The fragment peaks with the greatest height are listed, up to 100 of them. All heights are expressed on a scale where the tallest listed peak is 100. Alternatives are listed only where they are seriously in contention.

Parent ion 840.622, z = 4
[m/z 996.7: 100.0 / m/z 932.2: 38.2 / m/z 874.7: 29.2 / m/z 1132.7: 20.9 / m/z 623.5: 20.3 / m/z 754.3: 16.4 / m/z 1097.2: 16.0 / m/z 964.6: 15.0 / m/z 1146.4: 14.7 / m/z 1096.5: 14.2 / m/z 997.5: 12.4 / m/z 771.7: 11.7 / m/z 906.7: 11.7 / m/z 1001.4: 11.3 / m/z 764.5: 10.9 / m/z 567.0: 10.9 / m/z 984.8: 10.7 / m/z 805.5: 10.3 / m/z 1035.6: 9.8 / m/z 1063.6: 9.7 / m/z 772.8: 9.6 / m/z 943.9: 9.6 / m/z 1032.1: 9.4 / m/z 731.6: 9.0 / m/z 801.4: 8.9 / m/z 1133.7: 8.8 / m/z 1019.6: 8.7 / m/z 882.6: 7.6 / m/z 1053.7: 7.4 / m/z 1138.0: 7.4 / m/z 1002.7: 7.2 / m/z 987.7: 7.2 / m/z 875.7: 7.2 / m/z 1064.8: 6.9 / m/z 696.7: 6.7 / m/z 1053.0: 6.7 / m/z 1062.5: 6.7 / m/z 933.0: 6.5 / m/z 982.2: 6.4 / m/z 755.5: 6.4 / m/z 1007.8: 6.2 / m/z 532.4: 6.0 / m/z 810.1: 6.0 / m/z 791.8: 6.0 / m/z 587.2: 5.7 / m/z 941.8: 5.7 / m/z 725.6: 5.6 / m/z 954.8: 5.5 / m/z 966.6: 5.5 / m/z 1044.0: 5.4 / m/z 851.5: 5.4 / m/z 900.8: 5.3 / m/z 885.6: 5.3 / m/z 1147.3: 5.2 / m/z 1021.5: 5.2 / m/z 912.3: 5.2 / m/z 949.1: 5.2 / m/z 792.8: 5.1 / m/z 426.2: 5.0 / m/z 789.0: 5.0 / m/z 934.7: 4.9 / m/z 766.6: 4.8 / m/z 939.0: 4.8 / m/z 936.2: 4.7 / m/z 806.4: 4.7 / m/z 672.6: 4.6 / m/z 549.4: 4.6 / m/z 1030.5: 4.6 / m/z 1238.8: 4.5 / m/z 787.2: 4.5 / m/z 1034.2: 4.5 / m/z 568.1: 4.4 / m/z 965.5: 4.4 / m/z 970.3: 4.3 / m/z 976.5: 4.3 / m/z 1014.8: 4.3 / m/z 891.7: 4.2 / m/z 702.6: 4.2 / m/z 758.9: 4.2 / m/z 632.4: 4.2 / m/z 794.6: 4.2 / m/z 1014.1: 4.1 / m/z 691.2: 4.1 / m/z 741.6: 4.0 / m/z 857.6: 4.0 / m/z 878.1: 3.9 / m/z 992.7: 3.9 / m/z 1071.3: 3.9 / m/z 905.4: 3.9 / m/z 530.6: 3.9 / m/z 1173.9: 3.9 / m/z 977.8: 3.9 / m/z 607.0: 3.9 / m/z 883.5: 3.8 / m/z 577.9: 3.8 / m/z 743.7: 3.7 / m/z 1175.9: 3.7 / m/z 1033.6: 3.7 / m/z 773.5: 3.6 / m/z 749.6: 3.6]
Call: WC(cam)DEYPIVSIEDPLDQNDWD(cam)GYVNMTK, probability 15% / WC(cam)DEYPIVSIEDPLDQND(cam)WDGYVNMTK, probability 10% / WC(cam)DEYPIVSIEDPLD(cam)QNDWDGYVNMTK, probability 5%
Identified fragments, taking the likeliest candidate: 754.3 (b5); 764.5 (y12^2+); 851.5 (b6); 964.6 (b7); 965.5 (b7 isotope); 984.8 (y16^2+ or y8); 1035.6 (a8); 1063.6 (b8); 1132.7 (b9-H2O); 1133.7 (b9-H2O isotope)

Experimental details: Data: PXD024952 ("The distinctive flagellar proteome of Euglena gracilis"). Sample species: Euglena gracilis. The sample: strain: Z1; medium: Hutner's medium; material: flagellar fraction. Digested with trypsin. MS2 spectra: CID, acquired on LTQ Orbitrap Velos. Fragment masses are of low resolution, good to about 0.5 m/z.